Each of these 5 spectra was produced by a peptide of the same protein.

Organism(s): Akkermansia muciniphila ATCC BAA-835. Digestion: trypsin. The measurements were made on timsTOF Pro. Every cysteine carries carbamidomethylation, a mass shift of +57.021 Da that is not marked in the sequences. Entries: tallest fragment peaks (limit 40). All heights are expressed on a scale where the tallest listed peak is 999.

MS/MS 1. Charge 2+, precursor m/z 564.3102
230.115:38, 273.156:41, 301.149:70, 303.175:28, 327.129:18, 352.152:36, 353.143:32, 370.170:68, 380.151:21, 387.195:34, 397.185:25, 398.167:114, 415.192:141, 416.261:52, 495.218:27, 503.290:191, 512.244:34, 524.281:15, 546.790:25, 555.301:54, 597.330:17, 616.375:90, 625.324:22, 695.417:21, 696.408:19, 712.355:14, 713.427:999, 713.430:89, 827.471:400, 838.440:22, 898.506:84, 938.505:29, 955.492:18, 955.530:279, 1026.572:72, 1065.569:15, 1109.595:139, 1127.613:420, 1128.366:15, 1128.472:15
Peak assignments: 1127.613 p; 827.471 y7; 955.530 y9; 503.290 y4; 415.192 b5; 398.167 b5-NH3; 616.375 y5; 713.430 y6; 898.506 y8; 1026.572 y10; 301.149 b4; 555.301 p-H2O++; 416.261 y3; 273.156 a4; 230.115 b3; 512.244 b6; 387.195 a5; 938.505 y9-NH3; 303.175 y2; 495.218 b6-NH3; 397.185 b5-H2O; 625.324 b7; 695.417 y6-H2O; 696.408 y6-NH3; 597.330 a7; 712.355 b8
Potential peptides:
  TAGANPISLQR (prob. 99%)

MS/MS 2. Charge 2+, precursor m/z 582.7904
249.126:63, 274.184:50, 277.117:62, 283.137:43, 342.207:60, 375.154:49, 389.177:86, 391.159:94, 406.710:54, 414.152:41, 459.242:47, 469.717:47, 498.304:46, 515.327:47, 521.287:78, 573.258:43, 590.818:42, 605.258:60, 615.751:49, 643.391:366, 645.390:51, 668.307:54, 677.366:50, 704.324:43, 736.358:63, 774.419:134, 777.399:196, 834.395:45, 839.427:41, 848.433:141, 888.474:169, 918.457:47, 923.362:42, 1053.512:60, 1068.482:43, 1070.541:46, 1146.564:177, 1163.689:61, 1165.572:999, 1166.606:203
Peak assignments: 643.391 y6; 888.474 y8; 774.419 y7; 391.159 b3; 249.126 a2; 277.117 b2; 274.184 y2; 515.327 y4; 498.304 y4-NH3
Potential peptides:
  FENMGAQLVR (prob. 99%)

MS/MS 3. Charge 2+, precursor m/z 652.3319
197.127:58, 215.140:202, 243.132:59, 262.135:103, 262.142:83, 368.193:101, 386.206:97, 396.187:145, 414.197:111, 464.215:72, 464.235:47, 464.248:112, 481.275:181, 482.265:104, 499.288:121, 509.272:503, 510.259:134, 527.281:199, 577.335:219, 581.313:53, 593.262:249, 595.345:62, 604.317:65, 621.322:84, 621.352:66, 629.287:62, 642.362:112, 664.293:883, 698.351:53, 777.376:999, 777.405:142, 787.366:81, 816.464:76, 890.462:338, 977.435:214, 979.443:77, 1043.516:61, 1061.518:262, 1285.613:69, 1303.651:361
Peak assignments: 777.376 y7; 664.293 y6; 509.272 b5-H2O; 1303.651 p; 890.462 y8; 1061.518 y10; 593.262 y5; 215.140 a2; 527.281 b5; 396.187 b4-H2O; 510.259 b5-NH3; 499.288 a5; 414.197 b4; 262.142 y2; 464.215 y4; 1043.516 y10-H2O; 243.132 b2
Potential peptides:
  EIGNIIAEAMDK (prob. 99%)

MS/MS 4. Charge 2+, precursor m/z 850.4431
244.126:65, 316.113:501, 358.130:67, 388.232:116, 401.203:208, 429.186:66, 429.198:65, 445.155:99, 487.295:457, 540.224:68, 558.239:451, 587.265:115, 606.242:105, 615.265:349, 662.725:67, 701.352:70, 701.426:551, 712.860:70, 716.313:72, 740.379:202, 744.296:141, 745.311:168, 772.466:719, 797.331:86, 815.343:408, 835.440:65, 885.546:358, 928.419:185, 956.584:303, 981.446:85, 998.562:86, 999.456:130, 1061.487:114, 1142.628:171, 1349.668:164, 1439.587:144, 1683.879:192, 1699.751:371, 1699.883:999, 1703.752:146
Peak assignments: 1699.883 p; 772.466 y7; 701.426 y6; 316.113 b3; 487.295 y4; 558.239 b5; 815.343 b8; 885.546 y8; 615.265 b6; 956.584 y9; 401.203 a4; 928.419 b9; 744.296 b7; 999.456 b10; 388.232 y3; 587.265 a6; 797.331 b8-H2O; 981.446 b10-H2O; 540.224 b5-H2O; 429.198 b4
Potential peptides:
  AEDIEGEALATLVVNR (prob. 99%)

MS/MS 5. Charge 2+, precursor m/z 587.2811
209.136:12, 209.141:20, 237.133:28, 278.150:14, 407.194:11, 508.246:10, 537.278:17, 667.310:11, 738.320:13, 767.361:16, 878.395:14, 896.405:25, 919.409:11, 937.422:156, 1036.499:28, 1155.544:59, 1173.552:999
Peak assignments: 1173.552 p; 937.422 y9; 1036.499 y10; 237.133 b2; 896.405 b9; 209.141 a2; 537.278 b6; 767.361 b8; 278.150 y2; 878.395 b9-H2O; 738.320 y6; 919.409 y9-H2O; 407.194 y3; 508.246 y4
Potential peptides:
  HVGAATETEMK (prob. 99%)

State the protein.
Chaperonin GroEL (groEL, B2UKV8).

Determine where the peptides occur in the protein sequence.
FENMGAQLVR (65-74), TAGANPISLQR (107-117), EIGNIIAEAMDK (156-167), AEDIEGEALATLVVNR (250-265), HVGAATETEMK (379-389).

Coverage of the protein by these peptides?
60 of 550 residues covered (11%).